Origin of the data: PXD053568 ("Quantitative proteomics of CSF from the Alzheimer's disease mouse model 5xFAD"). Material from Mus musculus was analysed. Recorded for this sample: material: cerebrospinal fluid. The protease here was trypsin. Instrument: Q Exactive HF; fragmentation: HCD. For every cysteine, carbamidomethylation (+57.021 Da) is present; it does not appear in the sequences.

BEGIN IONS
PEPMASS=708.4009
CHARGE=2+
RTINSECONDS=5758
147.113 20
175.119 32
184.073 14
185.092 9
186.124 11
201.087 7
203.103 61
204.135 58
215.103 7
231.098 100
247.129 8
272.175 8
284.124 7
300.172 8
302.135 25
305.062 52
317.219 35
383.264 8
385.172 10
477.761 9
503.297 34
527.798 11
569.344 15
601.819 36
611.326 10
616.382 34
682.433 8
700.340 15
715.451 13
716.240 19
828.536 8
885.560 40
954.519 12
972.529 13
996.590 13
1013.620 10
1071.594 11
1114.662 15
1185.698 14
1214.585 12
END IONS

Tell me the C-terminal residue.
Lysine, written K.

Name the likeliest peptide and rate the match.
TEATQGLVLWIGK, probability 99%

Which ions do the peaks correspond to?
y(1) 147.113
y(2) 204.135
y(3) 317.219
y(4) 503.297
y(5) 616.382
y(6) 715.451
y(7) 828.536
y(8) 885.560
y(9) 1013.620
y(10) 1114.662
y(11) 1185.698
b(2) 231.098
b(3) 302.135
y(2)-H2O 186.124
y(9)-NH3 996.590
b(3)-H2O 284.124
b(4)-H2O 385.172
a(2) 203.103
int. EA 201.087
int. LW-CO 272.175
int. LW 300.172
int. GLVL 383.264

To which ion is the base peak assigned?
m/z 231.098 corresponds to b(2), i.e. the first 2 residues (TE), charge 1+.

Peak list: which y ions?
y1, y2, y3, y4, y5, y6, y7, y8, y9, y10 and y11.